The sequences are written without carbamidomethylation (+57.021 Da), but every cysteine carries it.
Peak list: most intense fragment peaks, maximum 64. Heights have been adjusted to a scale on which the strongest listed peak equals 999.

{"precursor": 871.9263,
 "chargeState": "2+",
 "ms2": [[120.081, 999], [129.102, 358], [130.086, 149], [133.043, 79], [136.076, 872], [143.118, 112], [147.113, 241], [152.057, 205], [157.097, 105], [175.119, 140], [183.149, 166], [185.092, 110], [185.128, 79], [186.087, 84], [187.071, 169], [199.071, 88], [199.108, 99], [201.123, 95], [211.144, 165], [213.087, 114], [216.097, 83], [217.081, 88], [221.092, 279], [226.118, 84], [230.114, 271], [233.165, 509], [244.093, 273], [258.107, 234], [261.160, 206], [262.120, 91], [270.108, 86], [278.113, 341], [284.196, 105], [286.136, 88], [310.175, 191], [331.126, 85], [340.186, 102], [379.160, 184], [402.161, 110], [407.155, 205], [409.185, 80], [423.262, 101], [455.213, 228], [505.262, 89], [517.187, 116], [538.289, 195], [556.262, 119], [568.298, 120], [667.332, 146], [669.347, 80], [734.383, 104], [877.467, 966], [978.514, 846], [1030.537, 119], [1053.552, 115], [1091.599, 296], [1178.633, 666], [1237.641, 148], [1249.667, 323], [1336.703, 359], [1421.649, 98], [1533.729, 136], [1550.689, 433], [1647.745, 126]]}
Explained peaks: 147.113 y1, 310.175 y2, 423.262 y3, 538.289 y4, 667.332 y5, 877.467 y7, 978.514 y8, 1091.599 y9, 1178.633 y10, 1249.667 y11, 1336.703 y12, 221.092 b2, 278.113 b3, 407.155 b4, 129.102 y1-H2O, 130.086 y1-NH3, 379.160 a4, 183.149 PL-CO internal, 187.071 GE internal, 199.071 ES-H2O internal, 199.108 TP internal, 201.123 SI internal, 211.144 PL internal, 217.081 ES internal, 244.093 GGE internal, 331.126 GGES internal, 340.186 PLE internal, 455.213 PLED internal, 568.298 PLEDL internal, 136.076 imm(Y)
Best candidate: YGGESASITPLEDLYK
Match confidence: 99%
Mods: none | Chemical formula: C78H119N17O28 | Precursor mass error: -1.7 ppm | Matched intensity: 60% | Species: Mus musculus | Cleavage: one end was not made by the enzyme

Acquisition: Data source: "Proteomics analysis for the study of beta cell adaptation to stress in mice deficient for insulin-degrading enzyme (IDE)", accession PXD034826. The sample was taken from Mus musculus. Sample details: strain: NOD; material: pancreatic islets. The proteins were cleaved with trypsin. Instrument used: timsTOF. The software merged each recognised isotope cluster into one peak at charge 1.